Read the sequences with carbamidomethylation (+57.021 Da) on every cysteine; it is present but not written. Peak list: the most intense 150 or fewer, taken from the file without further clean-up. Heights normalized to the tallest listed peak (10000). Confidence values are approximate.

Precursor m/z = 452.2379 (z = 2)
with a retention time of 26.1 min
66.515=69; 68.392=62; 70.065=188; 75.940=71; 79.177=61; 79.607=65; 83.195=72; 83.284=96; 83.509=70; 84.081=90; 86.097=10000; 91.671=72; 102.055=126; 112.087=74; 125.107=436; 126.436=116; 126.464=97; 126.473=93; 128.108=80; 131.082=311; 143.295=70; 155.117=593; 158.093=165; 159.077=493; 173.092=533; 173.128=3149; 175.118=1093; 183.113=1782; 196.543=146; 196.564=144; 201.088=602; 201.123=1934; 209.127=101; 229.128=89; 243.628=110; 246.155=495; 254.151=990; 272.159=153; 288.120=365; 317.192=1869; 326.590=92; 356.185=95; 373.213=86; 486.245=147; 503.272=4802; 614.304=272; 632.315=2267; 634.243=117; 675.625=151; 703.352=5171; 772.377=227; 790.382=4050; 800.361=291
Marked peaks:
y1 175.118
y2 246.155
y3 317.192
y4 503.272
y5 632.315
y6 703.352
y7 790.382
b2 201.123
b3 272.159
y1-NH3 158.093
y2-NH3 229.128
y4-NH3 486.245
y4-NH3^2 243.628
y5-H2O 614.304
y7-H2O 772.377
b2-H2O 183.113
b3-H2O 254.151
a2 173.128
SA-CO internal 131.082
SA internal 159.077
AE-CO internal 173.092
AE internal 201.088
SAE internal 288.120
immonium L/I 86.097
immonium E 102.055
immonium R-NH3 112.087
Leading candidate: LSAEWAAR
Posterior probability: 99%
Close rivals: none
PTMs: none; Precursor error: +0.3 ppm; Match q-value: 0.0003; Protein match: Citrate synthase (SMACR_02401, A0A8S8ZFM5); Protein positions: 142-149; Organism: Sordaria macrospora; Precursor neutral mass: 902.461 Da; Specificity: one end was not made by the enzyme; Order not shown by the fragments: none

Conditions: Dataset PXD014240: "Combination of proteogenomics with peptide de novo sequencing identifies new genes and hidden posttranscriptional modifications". The biological material was derived from Sordaria macrospora. Sample details: strain: R19027 (wild type); genotype: wild type; genome: PRJNA391581; material: mycelium; time: 7 days; medium: BMM liquid medium; method: trypsin digestion, pH 8. Protease: trypsin.